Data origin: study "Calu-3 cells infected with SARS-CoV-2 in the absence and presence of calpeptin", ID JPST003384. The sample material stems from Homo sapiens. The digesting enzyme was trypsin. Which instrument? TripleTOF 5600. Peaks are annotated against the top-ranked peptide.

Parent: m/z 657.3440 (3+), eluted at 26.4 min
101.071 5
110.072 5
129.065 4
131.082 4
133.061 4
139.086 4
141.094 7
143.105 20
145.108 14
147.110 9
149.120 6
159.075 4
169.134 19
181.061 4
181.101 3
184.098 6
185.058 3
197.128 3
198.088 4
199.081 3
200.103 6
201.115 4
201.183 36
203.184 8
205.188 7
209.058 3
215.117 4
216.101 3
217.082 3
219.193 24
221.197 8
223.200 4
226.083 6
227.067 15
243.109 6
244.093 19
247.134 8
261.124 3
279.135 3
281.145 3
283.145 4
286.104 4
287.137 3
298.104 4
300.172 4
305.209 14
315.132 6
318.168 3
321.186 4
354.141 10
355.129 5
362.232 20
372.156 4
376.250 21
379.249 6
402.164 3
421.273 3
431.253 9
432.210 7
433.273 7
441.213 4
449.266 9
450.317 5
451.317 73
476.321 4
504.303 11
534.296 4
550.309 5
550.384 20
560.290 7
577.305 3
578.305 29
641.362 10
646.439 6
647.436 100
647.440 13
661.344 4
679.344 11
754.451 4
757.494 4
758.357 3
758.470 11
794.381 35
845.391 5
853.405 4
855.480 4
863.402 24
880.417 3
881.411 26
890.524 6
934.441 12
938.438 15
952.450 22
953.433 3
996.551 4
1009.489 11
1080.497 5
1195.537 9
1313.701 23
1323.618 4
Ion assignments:
451.317 → y1 +K[iTRAQ8plex]
550.384 → y2 +V
647.440 → y3 +P
890.524 → y5 +DQ
362.232 → b1 +[iTRAQ8plex]-G
449.266 → b2 +S
578.305 → b3 +E
794.381 → b5 +TD
881.411 → b6 +S
952.450 → b7 +A
1080.497 → b8 +Q
1195.537 → b9 +D
758.470 → y4-NH3
431.253 → b2-H2O
560.290 → b3-H2O
661.344 → b4-H2O
863.402 → b6-H2O
934.441 → b7-H2O
421.273 → a2
550.309 → a3
287.137 → internal SAQ
315.132 → internal AQD
402.164 → internal DSAQ
101.071 → Q immonium
305.209 → cleaved tag
Matches:
- [iTRAQ8plex]-GSETDSAQDQPVK[iTRAQ8plex] (confidence 99%)
Molecular formula: C68[13C]14H136N22[15N]2O31; Monoisotopic mass: 1969.0214 Da; Error: -5.7 ppm; Measured neutral mass: 1969.010 Da; Order not fixed by the main ion series: T4-D5